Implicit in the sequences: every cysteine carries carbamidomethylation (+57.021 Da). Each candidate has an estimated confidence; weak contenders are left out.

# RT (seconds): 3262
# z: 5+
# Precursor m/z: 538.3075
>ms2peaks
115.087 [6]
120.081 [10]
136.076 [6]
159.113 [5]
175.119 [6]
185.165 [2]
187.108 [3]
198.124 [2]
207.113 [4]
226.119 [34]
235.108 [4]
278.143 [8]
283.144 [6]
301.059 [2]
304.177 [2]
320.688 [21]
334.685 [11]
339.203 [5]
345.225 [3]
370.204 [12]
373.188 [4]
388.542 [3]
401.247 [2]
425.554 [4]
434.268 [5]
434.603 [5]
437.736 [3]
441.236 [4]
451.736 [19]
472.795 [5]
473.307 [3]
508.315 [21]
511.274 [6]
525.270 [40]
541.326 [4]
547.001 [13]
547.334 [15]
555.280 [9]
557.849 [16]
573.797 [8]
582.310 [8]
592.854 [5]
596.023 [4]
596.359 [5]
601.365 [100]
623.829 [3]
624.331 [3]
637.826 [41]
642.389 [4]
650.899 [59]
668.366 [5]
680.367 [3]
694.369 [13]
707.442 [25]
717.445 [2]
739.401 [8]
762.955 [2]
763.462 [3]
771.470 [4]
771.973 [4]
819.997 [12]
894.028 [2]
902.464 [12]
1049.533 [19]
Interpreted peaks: F immonium 120.081, Y immonium 136.076, int(VS-CO) 159.113, y1 175.119, int(VS) 187.108, int(PQ-CO) 198.124, int(AY-CO) 207.113, int(PQ) 226.119, int(AY) 235.108, b4 2+ 278.143, b2 304.177, b5 2+ 334.685, int(PQI) 339.203, y3 345.225, b6 2+ 370.204, int(FPQ) 373.188, y11 3+ 401.247, b10 3+ 425.554, y12 3+ 434.268, y12 3+ isotope 434.603, b3 441.236, b7 2+ 451.736, y8 2+ 472.795, y9 2+ 508.315, b8 2+ 525.270, y15 3+ 547.001, y15 3+ isotope 547.334, b4 555.280, y10 2+ 557.849, b9 2+ 573.797, y11-NH3 2+ 592.854, y16 3+ 596.023, y16 3+ isotope 596.359, y11 2+ 601.365, b10 2+ 637.826, y12-NH3 2+ 642.389, y12 2+ 650.899, b5 668.366, b11 2+ 694.369, y13 2+ 707.442, y6 717.445, b6 739.401, y14-NH3 2+ 762.955, y14-NH3 2+ isotope 763.462, y14 2+ 771.470, y14 2+ isotope 771.973, y15 2+ 819.997, b7 902.464, b8 1049.533
First choice: FRHNIAYFPQIVSVAARMLKVAR
Confidence: 99%
Mods: none
Elemental formula: C124H199N37O28S
Theoretical neutral mass: 2686.5006 Da
Explained intensity: 89%
Protein: Isochorismatase domain-containing protein 2 (ISOC2, Q96AB3)
Position in protein: 27-49
Neutral mass: 2686.501 Da
Order not shown by the fragments: F1-R2, A16-R17, M18-K20, V21-A22

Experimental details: The material is from Homo sapiens. Cleaved with trypsin. Fragmentation used: HCD.